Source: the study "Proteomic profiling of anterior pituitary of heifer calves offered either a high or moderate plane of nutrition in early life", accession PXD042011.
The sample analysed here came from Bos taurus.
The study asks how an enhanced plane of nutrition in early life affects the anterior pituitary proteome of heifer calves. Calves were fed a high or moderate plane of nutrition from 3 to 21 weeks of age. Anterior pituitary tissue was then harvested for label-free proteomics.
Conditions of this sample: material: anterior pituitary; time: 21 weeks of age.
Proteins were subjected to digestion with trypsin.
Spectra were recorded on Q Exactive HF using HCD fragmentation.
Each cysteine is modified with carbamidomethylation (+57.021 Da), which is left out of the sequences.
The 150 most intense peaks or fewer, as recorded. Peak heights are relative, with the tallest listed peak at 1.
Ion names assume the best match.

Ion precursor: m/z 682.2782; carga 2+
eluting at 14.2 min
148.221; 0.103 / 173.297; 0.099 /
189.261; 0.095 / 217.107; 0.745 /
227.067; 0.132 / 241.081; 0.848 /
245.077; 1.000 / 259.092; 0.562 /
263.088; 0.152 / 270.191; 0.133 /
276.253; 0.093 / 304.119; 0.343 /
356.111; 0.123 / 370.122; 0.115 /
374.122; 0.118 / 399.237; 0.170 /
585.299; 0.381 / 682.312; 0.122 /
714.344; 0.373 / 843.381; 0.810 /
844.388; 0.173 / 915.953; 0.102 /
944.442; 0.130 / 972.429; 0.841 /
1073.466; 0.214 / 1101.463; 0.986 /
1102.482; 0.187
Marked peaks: 263.09 [y(2) +ED] | 270.19 [b(2) +RL] | 399.24 [b(3) +E] | 585.30 [b(5) +GE] | 714.34 [b(6) +E] | 843.38 [b(7) +E] | 972.43 [b(8) +E] | 1101.46 [b(9) +E] | 245.08 [y(2)-H2O] | 374.12 [y(3)-H2O] | 241.08 [int(EE-H2O)] | 259.09 [int(EE)] | 844.39 [b(7) 13C]
What it could be:
1. RLEGEEEEEED	0.99
Elemental formula: C53H82N14O28
Theoretical neutral mass: 1362.5423 Da
Bonds covered: 7 of 10
From protein: Chromogranin-A (CHGA, P05059)
Taxon: Bos taurus
Precursor neutral mass: 1362.542 Da
Termini: one end was not made by the enzyme
Order not shown by the fragments: R1-L2, G4-E5, E10-D11